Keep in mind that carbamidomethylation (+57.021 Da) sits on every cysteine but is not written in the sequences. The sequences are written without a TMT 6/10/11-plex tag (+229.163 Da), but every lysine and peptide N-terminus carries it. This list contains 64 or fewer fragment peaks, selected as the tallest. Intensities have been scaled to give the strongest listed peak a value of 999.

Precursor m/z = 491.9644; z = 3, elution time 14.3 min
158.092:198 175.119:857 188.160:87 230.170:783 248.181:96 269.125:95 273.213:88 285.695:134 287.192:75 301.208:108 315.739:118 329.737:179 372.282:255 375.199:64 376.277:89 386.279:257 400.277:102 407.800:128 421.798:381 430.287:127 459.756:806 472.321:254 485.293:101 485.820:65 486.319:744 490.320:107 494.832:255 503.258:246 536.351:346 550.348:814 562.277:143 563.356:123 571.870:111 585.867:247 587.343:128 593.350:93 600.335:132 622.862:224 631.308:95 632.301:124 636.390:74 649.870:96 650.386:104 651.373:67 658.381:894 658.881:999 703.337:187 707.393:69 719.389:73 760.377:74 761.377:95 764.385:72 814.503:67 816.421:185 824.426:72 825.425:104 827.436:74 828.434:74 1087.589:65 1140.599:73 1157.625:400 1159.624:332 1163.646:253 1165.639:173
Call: AKLAEQAER, 0.99
Formula: C58[13C]8H114N16[15N]2O19 | Monoisotopic mass: 1472.8717 Da | Backbone bonds with an ion: 8 of 8 | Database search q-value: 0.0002 | Order not shown by the fragments: none
Matched peaks: y1-NH3 (158.092), y1 (175.119), intact tag (230.170), a1 (273.213), b1 (301.208), b2^2 (329.737), y3 (375.199), b3^2 (386.279), b4^2 (421.798), b5^2 (486.319), y4 (503.258), b6^2 (550.348), b7^2 (585.867), y8^2 (587.343), y5 (632.301), b8^2 (650.386), y6 (703.337), y7 (816.421)

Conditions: Origin (species): Rattus norvegicus. Sample details: material: whole brain. The proteins underwent trypsin digestion. Measured on Orbitrap Fusion (HCD).